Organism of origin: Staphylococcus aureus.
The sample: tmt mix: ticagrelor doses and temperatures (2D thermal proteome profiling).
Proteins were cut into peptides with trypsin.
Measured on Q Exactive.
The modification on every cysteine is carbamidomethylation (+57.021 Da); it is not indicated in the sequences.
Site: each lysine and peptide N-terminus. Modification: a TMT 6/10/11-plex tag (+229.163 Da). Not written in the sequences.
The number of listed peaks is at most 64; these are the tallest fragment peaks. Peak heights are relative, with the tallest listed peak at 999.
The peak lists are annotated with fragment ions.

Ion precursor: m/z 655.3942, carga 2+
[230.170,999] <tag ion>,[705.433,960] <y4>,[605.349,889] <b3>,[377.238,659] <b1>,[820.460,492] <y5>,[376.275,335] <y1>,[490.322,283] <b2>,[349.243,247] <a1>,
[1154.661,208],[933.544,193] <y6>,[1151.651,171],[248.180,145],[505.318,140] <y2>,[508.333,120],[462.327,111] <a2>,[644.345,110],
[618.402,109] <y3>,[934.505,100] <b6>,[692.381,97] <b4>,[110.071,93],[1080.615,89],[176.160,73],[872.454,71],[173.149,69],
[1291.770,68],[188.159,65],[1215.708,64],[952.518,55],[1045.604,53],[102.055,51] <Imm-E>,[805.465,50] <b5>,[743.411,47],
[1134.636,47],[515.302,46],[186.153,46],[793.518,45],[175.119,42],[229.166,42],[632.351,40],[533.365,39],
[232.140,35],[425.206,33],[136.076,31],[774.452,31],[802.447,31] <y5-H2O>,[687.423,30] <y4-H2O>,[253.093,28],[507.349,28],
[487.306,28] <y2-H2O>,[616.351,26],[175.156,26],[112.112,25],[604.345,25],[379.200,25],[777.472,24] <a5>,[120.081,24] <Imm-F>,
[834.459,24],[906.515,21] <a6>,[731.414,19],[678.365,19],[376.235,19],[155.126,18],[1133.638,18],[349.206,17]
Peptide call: FIN[+0.9840]SLEK (0.99)
Calculated mass: 1308.7695 Da
Error: +3.3 ppm
Backbone bonds with an ion: 6 of 6
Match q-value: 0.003
Residues whose order the peaks leave open: none